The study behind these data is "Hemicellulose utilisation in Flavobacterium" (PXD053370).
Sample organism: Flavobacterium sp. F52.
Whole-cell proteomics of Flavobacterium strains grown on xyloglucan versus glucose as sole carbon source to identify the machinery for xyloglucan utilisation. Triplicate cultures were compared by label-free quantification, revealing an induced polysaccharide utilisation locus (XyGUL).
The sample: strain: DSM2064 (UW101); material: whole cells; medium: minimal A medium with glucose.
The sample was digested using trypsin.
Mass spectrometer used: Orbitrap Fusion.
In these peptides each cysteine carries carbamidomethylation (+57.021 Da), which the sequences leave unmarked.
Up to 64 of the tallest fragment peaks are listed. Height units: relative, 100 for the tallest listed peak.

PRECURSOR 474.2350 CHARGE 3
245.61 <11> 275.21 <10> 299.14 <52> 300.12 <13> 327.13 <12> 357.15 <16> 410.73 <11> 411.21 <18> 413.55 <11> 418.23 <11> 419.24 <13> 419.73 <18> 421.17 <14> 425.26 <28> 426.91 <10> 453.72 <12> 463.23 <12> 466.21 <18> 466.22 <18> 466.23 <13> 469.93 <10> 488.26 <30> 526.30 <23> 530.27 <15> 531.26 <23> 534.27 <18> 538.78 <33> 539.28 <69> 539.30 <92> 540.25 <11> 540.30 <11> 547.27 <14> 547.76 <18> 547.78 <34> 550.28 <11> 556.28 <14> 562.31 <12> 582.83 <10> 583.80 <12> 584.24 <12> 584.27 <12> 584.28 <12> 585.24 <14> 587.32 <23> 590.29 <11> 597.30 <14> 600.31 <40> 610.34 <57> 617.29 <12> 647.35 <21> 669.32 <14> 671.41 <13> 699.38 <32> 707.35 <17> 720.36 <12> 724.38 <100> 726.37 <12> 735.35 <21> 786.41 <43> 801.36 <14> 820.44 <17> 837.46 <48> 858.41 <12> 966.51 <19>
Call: YYQEINANIHR
Conf.: 99%
Mods: none
Elemental formula: C63H93N19O19
Calculated monoisotopic mass: 1419.6895 Da
Precursor error: -4.5 ppm
Share of listed intensity explained: 45%
Residues the ladder does not order: I9-R11
Peak assignments:
  425.26 y3 +IHR
  539.30 y4 +N
  610.34 y5 +A
  724.38 y6 +N
  837.46 y7 +I
  419.24 y7++
  966.51 y8 +E
  547.78 y9++ +Q
  327.13 b2 +YY
  584.24 b4 +QE
  707.35 y6-NH3
  820.44 y7-NH3
  410.73 y7-NH3++
  538.78 y9-H2O++
  539.28 y9-NH3++
  299.14 a2
  421.17 int YQE